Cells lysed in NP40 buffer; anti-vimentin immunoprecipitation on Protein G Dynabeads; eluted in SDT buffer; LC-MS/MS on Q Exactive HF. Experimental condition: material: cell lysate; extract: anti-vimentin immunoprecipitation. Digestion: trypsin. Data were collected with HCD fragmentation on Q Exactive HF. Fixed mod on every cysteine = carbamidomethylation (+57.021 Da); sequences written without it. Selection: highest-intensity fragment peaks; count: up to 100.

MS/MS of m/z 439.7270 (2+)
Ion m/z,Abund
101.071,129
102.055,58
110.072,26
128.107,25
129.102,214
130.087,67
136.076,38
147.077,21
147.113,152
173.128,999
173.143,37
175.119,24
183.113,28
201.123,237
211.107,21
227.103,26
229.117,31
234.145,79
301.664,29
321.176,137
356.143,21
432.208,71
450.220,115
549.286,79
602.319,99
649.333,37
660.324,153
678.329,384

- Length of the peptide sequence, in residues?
  It contains 8 residues.

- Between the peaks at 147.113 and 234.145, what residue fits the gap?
  Spacing 87.032 -> serine (S), residue mass 87.032.

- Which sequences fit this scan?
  {"TVEVESSK": 0.99}

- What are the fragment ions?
  102.055 is imm. E; 129.102 is y1-H2O; 130.087 is y1-NH3; 147.113 is y1; 173.128 is a2; 183.113 is b2-H2O; 201.123 is b2; 211.107 is internal VE-H2O; 229.117 is internal VE; 234.145 is y2; 321.176 is y3; 432.208 is y4-H2O; 450.220 is y4; 549.286 is y5; 660.324 is y6-H2O; 678.329 is y6

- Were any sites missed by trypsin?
  No missed sites.

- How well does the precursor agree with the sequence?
  The error is +0.2 ppm, given a calculated m/z of 439.7269.